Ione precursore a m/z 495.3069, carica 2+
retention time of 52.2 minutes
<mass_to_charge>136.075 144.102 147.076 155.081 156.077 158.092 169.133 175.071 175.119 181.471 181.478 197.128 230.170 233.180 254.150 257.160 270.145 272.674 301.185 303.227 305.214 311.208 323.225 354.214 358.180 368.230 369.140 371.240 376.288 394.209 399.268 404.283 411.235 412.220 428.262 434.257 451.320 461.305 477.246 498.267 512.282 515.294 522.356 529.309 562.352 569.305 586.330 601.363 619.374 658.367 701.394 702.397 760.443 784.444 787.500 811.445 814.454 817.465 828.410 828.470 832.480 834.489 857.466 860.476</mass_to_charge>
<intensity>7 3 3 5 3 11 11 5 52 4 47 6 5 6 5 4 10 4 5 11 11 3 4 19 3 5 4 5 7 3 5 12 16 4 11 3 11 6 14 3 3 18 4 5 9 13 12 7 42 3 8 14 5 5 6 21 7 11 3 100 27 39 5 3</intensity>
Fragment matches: 158.09 y1-NH3 | 175.12 y1 | 254.15 internal GPV | 257.16 y2-NH3 | 305.21 whole tag | 354.21 y3-NH3 | 371.24 y3 | 376.29 a1 | 404.28 b1 | 411.24 y4-NH3 | 428.26 y4 | 461.31 b2 | 512.28 y5-NH3 | 529.31 y5 | 562.35 b3 | 569.31 y6-NH3 | 586.33 y6 | 601.36 b4-H2O | 619.37 b4
Best hit: [TMTpro]-VGTGPVR
Estimated probability: 98%
Precursor mass error: +0.2 ppm
Explained intensity: 34%
Bond coverage: 5 of 6
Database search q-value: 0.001
Source protein: Ubiquitin carboxyl-terminal hydrolase 19 (Usp19, Q3UJD6)
Order not shown by the fragments: P5-V6

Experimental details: Species in the dataset: Homo sapiens and Mus musculus. Recorded for this sample: run type: fraction series; material: hippocampus; tmt channels: wild type and Crbn knockout mice (4 each); fraction: 7. Enzyme: trypsin. Instrument = Orbitrap Eclipse; fragmentation = HCD.